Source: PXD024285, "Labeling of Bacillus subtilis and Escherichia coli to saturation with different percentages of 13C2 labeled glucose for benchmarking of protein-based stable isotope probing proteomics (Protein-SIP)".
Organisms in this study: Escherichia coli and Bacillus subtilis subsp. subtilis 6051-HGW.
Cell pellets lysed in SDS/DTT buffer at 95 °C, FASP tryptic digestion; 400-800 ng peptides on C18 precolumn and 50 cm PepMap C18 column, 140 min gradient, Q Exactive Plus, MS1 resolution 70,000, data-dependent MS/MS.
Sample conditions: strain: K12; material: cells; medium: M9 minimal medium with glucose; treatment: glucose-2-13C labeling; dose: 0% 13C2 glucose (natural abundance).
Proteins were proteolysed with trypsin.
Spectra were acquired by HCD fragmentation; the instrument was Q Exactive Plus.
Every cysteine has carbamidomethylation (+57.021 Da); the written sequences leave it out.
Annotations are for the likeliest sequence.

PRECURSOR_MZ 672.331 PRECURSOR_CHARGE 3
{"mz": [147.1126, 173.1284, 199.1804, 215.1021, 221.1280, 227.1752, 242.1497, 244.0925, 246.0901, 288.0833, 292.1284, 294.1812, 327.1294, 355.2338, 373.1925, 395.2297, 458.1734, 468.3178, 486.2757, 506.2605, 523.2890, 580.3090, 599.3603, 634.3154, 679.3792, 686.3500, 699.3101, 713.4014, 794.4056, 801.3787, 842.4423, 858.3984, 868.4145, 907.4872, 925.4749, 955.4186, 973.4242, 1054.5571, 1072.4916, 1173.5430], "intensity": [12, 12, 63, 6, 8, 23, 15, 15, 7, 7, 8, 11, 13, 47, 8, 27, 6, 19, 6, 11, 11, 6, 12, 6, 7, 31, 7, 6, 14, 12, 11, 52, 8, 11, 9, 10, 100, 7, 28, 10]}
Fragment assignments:
* 147.11 = y1
* 199.18 = a2
* 215.10 = int(VD)
* 227.18 = b2
* 242.15 = int(IQ)
* 244.09 = int(NE)
* 246.09 = int(MN)
* 288.08 = int(DGD)
* 292.13 = int(YQ)
* 294.18 = y2
* 355.23 = b3
* 373.19 = int(QLM)
* 395.23 = y3
* 468.32 = b4
* 486.28 = int(IQLM)
* 506.26 = y4-NH3
* 523.29 = y4
* 599.36 = b5
* 686.35 = y5
* 713.40 = b6
* 801.38 = y6
* 842.44 = b7
* 858.40 = y7
* 925.47 = b8-H2O
* 955.42 = y8-H2O
* 973.42 = y8
* 1072.49 = y9
* 1173.54 = y10
Possible identities: {"LIQLMNETVDGDYQTFK": "99%"}
Modified residues: none | Intensity explained: 85% | Protein: Pyruvate dehydrogenase E1 component (aceE, P0AFG9)